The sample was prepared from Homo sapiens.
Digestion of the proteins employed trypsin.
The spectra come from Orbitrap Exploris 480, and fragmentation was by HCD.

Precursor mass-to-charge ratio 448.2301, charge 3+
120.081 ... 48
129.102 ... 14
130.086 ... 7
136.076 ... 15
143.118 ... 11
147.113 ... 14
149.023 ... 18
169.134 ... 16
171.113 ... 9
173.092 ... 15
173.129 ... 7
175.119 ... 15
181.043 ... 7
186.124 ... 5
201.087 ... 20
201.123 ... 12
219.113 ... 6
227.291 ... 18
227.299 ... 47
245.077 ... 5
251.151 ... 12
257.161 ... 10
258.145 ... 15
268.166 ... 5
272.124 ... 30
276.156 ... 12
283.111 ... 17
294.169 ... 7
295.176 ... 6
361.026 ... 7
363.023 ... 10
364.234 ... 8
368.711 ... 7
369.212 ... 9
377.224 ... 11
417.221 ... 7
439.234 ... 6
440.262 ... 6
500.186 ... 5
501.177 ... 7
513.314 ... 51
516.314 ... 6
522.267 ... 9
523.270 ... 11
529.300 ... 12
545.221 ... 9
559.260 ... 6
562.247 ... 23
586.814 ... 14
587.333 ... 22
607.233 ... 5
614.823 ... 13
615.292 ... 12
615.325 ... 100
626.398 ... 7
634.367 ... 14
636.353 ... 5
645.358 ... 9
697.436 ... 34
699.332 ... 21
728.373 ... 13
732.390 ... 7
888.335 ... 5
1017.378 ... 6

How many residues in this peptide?
12 residues.

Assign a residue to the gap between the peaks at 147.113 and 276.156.
The two peaks differ by 129.043; this matches glutamate (E), residue mass 129.043.

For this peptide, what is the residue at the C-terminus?
Lysine, K.

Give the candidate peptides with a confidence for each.
1) ILHVNGFNGDEK [0.99]

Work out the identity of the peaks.
m/z 120.08: immonium F
m/z 562.25: y5
m/z 258.15: y2-H2O
m/z 129.10: y1-H2O
m/z 634.37: b6
m/z 147.11: y1
m/z 276.16: y2
m/z 545.22: y5-NH3
m/z 364.23: b3
m/z 130.09: y1-NH3
m/z 439.23: b8-H2O^2+

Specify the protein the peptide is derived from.
Isoform 3 of Guanine nucleotide-binding protein G(s) subunit alpha isoforms short (GNAS, P63092-3), residues 62 to 73.